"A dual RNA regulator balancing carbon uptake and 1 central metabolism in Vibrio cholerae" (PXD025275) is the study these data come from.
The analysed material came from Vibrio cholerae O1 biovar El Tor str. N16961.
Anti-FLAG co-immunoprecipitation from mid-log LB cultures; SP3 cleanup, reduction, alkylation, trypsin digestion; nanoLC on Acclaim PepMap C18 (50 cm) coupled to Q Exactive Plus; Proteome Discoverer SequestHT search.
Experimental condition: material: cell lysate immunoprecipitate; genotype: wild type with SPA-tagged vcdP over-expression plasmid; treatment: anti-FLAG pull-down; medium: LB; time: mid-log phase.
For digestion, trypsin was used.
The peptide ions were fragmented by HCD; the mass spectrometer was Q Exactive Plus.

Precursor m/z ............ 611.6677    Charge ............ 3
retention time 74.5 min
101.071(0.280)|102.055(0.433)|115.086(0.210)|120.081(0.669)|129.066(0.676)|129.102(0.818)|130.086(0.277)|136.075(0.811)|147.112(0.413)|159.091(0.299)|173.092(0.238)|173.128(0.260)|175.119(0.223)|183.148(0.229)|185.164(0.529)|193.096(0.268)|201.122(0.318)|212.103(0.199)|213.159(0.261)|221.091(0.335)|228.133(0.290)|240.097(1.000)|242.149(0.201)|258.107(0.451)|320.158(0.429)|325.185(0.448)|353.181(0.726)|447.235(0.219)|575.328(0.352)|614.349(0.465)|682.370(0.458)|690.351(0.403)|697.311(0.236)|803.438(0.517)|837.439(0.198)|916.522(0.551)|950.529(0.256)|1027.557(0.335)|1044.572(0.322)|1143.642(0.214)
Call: EQLVGYVQLLDKWNK
Estimated probability: 0.99
Calculated mass: 1831.9832 Da | Error: -1.1 ppm | Intensity explained: 71% | Protein match: Ribosomal RNA small subunit methyltransferase G (rsmG, Q9KNG5) | Residues: 25-39 | Taxon: Vibrio cholerae | Precursor neutral mass: 1831.981 Da | Residues the ladder does not order: E1-Q2, L3-V4, G5-Y6, W13-N14
Explained peaks: 147.112 -> y1, 447.235 -> y3, 575.328 -> y4, 803.438 -> y6, 916.522 -> y7, 1044.572 -> y8, 682.370 -> y11 2+, 258.107 -> b2, 690.351 -> b6, 1143.642 -> b10, 129.102 -> y1-H2O, 130.086 -> y1-NH3, 1027.557 -> y8-NH3, 240.097 -> b2-H2O, 353.181 -> b3-H2O, 102.055 -> a1, 185.164 -> internal LV-CO, 193.096 -> internal GY-CO, 213.159 -> internal LV, 221.091 -> internal GY, 228.133 -> internal VQ, 242.149 -> internal QL, 320.158 -> internal VGY, 101.071 -> immonium Q, 136.075 -> immonium Y, 159.091 -> immonium W